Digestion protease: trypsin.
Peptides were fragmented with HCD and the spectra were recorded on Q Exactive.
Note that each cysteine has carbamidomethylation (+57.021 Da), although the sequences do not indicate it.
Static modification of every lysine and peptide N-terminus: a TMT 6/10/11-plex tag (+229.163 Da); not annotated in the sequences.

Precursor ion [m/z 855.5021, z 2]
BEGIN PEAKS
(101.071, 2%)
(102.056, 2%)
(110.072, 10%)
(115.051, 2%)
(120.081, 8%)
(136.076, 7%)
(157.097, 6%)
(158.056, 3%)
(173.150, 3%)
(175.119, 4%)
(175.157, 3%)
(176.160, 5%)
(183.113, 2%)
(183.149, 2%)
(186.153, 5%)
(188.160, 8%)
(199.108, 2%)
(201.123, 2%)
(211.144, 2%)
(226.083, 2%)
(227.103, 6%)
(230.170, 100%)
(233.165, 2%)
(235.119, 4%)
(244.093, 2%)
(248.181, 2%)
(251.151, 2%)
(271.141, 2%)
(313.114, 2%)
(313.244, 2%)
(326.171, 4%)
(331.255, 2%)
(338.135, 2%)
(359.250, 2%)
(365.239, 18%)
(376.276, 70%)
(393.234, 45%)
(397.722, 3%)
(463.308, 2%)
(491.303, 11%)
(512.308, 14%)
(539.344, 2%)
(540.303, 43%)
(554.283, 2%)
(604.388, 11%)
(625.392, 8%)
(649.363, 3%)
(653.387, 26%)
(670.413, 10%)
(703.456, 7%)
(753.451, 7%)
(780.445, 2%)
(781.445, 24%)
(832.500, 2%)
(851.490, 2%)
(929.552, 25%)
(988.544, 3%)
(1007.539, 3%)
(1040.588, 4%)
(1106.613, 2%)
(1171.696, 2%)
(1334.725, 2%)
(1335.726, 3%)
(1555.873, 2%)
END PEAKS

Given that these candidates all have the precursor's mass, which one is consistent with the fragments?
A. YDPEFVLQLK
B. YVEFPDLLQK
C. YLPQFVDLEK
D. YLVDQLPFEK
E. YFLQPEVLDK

The answer is E, YFLQPEVLDK.

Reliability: 99%
Fragment assignments:
mz,ion
230.170,intact tag
376.276,y1
393.234,b1
540.303,b2
653.387,b3
929.552,y6
781.445,b4
365.239,a1
512.308,a2
604.388,y3
491.303,y2
120.081,F immonium
625.392,a3
136.076,Y immonium
703.456,y4
753.451,a4
227.103,int PE
326.171,int PEV
1040.588,y7-NH3
1335.726,b9 M+1
1007.539,b6
102.056,E immonium
832.500,y5
1334.725,b9
554.283,int PEVLD
359.250,y1-NH3
101.071,Q immonium
199.108,int PE-CO
1106.613,b7